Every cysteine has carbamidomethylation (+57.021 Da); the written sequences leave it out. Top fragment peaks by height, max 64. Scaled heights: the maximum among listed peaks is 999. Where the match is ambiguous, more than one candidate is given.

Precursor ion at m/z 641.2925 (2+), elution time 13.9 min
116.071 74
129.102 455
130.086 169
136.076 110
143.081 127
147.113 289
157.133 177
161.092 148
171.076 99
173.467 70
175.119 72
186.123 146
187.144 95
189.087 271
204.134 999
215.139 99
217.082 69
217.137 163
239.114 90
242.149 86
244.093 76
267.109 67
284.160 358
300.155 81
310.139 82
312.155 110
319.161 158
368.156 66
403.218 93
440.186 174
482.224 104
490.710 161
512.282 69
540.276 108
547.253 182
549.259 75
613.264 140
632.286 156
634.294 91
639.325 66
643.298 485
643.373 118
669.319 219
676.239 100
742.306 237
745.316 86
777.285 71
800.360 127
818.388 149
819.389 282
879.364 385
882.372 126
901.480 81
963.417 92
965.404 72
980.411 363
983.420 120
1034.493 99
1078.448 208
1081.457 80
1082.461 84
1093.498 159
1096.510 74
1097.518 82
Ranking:
1. STLTHEMYDGK (0.99)
Mods: none
Chemical formula: C54H84N14O20S
Calculated monoisotopic mass: 1280.5707 Da
Precursor mass error: -0.2 ppm
Share of listed intensity explained: 65%
Bonds covered: 9 of 10
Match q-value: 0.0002
Assignments:
y(2): 204.13
y(1)-H2O: 129.10
y(7): 879.36
y(8): 980.41
b(3)-H2O: 284.16
y(1): 147.11
b(2): 189.09
y(6): 742.31
b(6): 669.32
b(9): 1078.45
y(9) 2+: 547.25
y(7) 2+: 440.19
y(1)-NH3: 130.09
y(8) 2+: 490.71
y(9): 1093.50
y(3): 319.16
p-H2O 2+: 632.29
a(2): 161.09
y(2)-H2O: 186.12
y(5): 613.26
b(7): 800.36
immonium Y: 136.08
b(5): 540.28
y(4): 482.22
b(2)-H2O: 171.08
int. TL: 215.14
int. TL-CO: 187.14
b(4): 403.22
b(8): 963.42
int. TH: 239.11
a(5): 512.28
int. HE: 267.11
int. THE: 368.16

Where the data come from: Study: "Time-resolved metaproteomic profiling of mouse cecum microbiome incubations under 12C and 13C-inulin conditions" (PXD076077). Peptides were generated by digestion with trypsin. Instrument used: Orbitrap Fusion. Fragmentation used: HCD.